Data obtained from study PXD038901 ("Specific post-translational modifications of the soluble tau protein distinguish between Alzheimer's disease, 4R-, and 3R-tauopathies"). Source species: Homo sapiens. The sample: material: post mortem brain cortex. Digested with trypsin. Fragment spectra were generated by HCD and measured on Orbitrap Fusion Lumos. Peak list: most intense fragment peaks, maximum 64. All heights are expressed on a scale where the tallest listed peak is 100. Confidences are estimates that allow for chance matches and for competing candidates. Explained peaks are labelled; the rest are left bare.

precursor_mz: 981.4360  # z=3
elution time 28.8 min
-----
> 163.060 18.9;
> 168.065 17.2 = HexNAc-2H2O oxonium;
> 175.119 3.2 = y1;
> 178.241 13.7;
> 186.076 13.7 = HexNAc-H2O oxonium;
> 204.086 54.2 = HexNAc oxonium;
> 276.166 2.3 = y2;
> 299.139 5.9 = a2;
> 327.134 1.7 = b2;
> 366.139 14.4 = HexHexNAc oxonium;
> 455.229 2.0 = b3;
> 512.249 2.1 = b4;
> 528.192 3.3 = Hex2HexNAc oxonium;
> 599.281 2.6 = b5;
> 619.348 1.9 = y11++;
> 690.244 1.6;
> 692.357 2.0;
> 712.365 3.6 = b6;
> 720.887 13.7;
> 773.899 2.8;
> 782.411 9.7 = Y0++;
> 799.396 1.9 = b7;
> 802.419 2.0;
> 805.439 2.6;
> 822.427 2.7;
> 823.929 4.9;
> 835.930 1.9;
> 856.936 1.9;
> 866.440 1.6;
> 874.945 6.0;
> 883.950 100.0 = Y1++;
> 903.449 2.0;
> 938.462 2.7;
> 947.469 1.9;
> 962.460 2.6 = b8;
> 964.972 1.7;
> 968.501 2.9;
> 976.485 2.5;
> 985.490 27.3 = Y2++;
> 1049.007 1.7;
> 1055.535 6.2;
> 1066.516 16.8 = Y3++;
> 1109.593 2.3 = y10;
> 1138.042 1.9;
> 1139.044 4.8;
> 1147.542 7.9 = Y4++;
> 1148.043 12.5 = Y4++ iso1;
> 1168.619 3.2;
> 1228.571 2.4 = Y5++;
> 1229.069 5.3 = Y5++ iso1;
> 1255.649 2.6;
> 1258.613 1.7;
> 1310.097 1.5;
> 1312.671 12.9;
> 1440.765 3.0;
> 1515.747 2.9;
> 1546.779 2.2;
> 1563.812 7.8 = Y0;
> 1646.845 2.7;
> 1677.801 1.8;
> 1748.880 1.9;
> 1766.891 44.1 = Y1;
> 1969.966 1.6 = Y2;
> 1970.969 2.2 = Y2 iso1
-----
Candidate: YYKGSLSYLN[Glycan:HexNAc2Hex6]VTR
Estimated probability: 90%
Mods: an N-glycan of composition HexNAc2Hex6 on N10
Calculated mass: 2941.2850 Da
Error: +0.4 ppm
Share of listed intensity explained: 72%
From protein: Cathepsin D (CTSD, P07339)
Residues: 254-266
Protein's organism: Homo sapiens
Precursor neutral mass: 2941.286 Da
Stretches of unproven order: L9-V11